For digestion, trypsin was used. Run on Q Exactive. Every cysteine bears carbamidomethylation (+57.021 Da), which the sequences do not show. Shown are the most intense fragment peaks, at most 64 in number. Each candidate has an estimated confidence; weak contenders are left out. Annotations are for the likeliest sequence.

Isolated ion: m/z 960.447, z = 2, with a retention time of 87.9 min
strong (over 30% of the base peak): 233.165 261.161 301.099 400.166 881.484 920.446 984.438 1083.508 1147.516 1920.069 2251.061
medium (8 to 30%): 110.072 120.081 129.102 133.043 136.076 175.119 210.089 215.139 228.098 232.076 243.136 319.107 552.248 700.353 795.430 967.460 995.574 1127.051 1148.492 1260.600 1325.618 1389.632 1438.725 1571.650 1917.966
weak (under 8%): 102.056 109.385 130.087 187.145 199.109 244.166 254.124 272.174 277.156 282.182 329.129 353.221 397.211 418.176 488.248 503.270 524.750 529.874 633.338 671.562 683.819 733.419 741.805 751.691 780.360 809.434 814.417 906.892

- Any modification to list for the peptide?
  Yes, namely oxidation on M13.

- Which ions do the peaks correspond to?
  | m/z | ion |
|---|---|
| 175.119 | y(1) |
| 552.248 | y(4) |
| 780.360 | y(6) |
| 984.438 | y(8) |
| 1147.516 | y(9) |
| 1260.600 | y(10) |
| 1389.632 | y(11) |
| 232.076 | b(2) |
| 319.107 | b(3) |
| 418.176 | b(4) |
| 488.248 | y(4)-CH4SO |
| 920.446 | y(8)-CH4SO |
| 1083.508 | y(9)-CH4SO |
| 1438.725 | y(12)-CH4SO |
| 301.099 | b(3)-H2O |
| 400.166 | b(4)-H2O |
| 102.056 | imm E |
| 120.081 | imm F |
| 133.043 | imm C(cam) |
| 136.076 | imm Y |

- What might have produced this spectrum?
  ACSVIELYGFLDM(ox)ETR (confidence 99%)

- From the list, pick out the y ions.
  y1, y4, y6, y8, y9, y10 and y11.